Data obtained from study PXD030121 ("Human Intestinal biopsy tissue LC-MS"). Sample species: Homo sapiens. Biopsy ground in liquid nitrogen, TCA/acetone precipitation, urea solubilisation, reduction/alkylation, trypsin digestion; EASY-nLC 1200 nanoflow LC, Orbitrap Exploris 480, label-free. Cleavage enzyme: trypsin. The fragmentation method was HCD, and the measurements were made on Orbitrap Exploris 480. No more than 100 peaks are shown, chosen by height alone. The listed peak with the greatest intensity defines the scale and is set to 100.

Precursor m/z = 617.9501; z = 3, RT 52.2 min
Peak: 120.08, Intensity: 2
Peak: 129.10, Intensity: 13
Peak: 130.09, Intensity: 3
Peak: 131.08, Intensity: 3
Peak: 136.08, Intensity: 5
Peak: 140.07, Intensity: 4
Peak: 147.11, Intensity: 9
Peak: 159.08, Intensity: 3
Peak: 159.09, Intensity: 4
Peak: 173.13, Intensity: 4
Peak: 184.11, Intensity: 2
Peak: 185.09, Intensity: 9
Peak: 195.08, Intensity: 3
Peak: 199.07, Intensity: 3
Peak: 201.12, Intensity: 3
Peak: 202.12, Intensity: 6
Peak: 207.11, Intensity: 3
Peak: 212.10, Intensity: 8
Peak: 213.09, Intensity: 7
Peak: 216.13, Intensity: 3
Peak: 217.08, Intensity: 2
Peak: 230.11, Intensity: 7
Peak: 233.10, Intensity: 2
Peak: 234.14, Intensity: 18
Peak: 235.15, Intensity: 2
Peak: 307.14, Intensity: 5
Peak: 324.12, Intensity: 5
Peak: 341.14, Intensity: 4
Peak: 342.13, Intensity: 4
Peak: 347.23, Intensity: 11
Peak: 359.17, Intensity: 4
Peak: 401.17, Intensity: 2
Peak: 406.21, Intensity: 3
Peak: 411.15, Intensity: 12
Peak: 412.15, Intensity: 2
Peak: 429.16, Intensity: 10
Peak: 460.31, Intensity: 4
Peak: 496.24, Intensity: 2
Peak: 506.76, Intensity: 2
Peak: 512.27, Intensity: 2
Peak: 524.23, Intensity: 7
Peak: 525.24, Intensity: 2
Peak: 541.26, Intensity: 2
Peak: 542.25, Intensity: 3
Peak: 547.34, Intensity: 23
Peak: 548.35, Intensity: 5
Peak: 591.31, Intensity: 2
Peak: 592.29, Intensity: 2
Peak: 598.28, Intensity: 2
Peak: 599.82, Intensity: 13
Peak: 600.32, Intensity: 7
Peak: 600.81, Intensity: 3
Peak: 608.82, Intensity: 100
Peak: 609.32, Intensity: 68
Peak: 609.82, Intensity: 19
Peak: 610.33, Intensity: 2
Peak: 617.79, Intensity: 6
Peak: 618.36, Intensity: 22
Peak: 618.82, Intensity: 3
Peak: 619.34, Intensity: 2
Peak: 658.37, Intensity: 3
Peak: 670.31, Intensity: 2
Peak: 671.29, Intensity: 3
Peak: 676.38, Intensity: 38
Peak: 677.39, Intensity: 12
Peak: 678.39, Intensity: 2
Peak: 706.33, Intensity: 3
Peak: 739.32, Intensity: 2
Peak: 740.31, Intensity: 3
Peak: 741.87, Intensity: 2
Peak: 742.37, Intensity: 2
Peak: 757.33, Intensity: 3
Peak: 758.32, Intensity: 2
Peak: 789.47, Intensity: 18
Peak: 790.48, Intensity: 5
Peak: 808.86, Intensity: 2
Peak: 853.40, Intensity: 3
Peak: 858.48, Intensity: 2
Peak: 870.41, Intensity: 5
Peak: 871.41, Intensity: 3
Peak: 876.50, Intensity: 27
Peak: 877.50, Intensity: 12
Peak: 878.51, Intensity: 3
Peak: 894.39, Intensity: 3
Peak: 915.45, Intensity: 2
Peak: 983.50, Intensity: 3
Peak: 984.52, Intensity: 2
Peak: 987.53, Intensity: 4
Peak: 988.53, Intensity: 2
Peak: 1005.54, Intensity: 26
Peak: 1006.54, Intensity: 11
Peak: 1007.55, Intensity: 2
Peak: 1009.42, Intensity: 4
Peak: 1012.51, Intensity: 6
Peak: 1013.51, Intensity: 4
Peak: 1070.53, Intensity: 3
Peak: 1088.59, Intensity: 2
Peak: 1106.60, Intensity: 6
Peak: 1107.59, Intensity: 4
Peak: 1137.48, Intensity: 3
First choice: SALTGEGVQDGMNWVC[Carbamidomethyl]K (good)
PTMs: carbamidomethylation on C16; Theoretical neutral mass: 1850.8291 Da; Precursor error: -0.3 ppm; Matched intensity: 9%; Bond coverage: 10 of 16; Protein's organism: Homo sapiens; Neutral mass: 1850.828 Da; Termini: one end was not made by the enzyme; Residues whose order the peaks leave open: S1-A2, L3-T4, G5-V8, G11-M12
Peaks accounted for: 129.10 is y1-H2O; 130.09 is y1-NH3; 131.08 is a2; 147.11 is y1; 159.08 is b2; 159.09 is W immonium; 307.14 is y2; 406.21 is y3; 541.26 is b6-H2O; 592.29 is y4; 598.28 is b7-H2O; 706.33 is y5; 740.31 is y13 2+; 894.39 is y7; 1009.42 is y8; 1137.48 is y9